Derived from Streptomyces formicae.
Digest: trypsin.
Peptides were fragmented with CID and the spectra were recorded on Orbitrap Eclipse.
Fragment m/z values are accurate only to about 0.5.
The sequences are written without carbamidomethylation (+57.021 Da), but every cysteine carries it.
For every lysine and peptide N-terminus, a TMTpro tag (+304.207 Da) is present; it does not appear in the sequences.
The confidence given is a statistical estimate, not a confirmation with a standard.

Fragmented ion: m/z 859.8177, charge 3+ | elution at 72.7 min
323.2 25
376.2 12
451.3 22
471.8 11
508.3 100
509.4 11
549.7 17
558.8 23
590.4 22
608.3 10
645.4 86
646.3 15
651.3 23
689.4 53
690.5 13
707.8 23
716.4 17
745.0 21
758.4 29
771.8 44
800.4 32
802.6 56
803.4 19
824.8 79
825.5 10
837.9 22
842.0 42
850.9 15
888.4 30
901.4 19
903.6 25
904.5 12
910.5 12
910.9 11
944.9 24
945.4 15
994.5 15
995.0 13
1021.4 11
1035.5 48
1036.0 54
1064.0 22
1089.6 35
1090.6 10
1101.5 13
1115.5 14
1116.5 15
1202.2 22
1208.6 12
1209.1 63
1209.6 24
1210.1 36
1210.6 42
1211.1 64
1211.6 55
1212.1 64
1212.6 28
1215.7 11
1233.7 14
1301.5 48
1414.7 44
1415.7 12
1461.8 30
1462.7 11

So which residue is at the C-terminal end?
Lysine (K)

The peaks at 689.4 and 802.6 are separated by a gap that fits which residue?
A difference of 113.2 is observed; it matches leucine or isoleucine (L/I), residue mass 113.1.

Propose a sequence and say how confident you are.
1. ATLVITGEGSLDEQTLHGK [0.99]

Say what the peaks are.
m/z 508.3: y2
m/z 645.4: y3
m/z 802.6: b5
m/z 1036.0: b17++
m/z 689.4: b4
m/z 1089.6: b8
m/z 888.4: y14++
m/z 1461.8: b12
m/z 758.4: y4
m/z 903.6: b6
m/z 323.2: y3++
m/z 944.9: y15++
m/z 558.8: y7++
m/z 590.4: b3
m/z 1064.0: b18++
m/z 837.9: y13++
m/z 451.3: y1
m/z 745.0: y11++
m/z 803.4: b5 M+1
m/z 716.4: y10++
m/z 994.5: y16++
m/z 1116.5: y7
m/z 646.3: y3 M+1
m/z 1233.7: b10
m/z 690.5: b4 M+1
m/z 1101.5: y18++
m/z 904.5: b6 M+1
m/z 376.2: b1
m/z 910.5: b15++
m/z 1462.7: b12 M+1
m/z 509.4: y2 M+1
m/z 1215.7: b10-H2O
m/z 1090.6: b8 M+1
m/z 608.3: b10-H2O++

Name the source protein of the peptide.
Glycerate kinase (KY5_6775, A0A291QK16), residues 299 to 317.